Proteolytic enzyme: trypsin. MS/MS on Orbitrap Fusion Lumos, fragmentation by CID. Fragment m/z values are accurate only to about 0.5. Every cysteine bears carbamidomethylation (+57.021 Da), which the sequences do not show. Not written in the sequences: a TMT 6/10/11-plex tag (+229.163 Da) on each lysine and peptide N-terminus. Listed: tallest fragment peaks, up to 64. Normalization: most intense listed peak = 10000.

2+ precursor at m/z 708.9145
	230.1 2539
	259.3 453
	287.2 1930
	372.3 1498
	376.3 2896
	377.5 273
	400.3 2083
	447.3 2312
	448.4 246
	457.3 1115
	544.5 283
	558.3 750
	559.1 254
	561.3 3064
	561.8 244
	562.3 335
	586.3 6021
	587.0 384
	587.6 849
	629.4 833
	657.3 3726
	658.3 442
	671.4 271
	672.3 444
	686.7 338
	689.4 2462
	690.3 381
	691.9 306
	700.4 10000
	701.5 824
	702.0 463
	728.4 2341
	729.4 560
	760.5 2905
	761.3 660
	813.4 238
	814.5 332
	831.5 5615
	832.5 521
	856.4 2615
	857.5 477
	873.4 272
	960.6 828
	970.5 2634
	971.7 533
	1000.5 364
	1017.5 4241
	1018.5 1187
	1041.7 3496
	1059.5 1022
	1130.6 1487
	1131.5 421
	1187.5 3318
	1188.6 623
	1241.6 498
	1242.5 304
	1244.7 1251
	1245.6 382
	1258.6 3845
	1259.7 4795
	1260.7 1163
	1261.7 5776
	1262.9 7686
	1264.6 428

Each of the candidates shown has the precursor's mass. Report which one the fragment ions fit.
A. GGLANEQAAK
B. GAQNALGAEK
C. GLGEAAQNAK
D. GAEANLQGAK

GLGEAAQNAK, choice C. b and y ion matches: 8 for A, 6 for B, 18 for C and 9 for D.

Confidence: very strong
Explained peaks: 259.3: a1, 287.2: b1, 372.3: a2, 376.3: y1, 377.5: y1 iso1, 400.3: b2, 447.3: y2, 448.4: y2 iso1, 457.3: b3, 558.3: a4, 561.3: y3, 586.3: b4, 629.4: a5, 657.3: b5, 658.3: b5 iso1, 671.4: y4-H2O, 672.3: y4-NH3, 689.4: y4, 690.3: y4 iso1, 728.4: b6, 729.4: b6 iso1, 760.5: y5, 761.3: y5 iso1, 814.5: y6-NH3, 831.5: y6, 832.5: y6 iso1, 856.4: b7, 857.5: b7 iso1, 960.6: y7, 970.5: b8, 971.7: b8 iso1, 1000.5: y8-NH3, 1017.5: y8, 1018.5: y8 iso1, 1041.7: b9, 1130.6: y9, 1131.5: y9 iso1